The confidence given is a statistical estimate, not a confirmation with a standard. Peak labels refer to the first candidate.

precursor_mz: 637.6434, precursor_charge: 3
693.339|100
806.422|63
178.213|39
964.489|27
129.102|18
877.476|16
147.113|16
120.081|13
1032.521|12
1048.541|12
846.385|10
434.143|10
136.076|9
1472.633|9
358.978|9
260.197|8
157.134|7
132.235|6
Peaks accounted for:
y1: 147.113
y2: 260.197
y5: 693.339
y6: 806.422
y8: 964.489
b8: 846.385
y1-H2O: 129.102
Proposed peptide: TKDDELSGTSALSC[Carbamidomethyl]WLK (0.90)
Modifications: carbamidomethylation on C14 | Chemical formula: C81H131N21O30S | Error: -0.4 ppm | Bond coverage: 6 of 16 | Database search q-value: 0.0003 | Species: Trichoplusia ni | Residues the ladder does not order: T1-G8, S10-A11, S13-W15

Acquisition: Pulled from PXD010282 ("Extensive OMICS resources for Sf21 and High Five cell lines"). Species listed for the study: Spodoptera frugiperda and Trichoplusia ni. Conditions of this sample: strain: High Five; material: cells; extract: tryptic peptides, high pH reversed-phase prefractionated; method: MaxQuant Andromeda peak list, HCD FTMS. enzyme=trypsin. Multiply charged fragments may be listed at their singly charged m/z, since the data were charge-deconvoluted.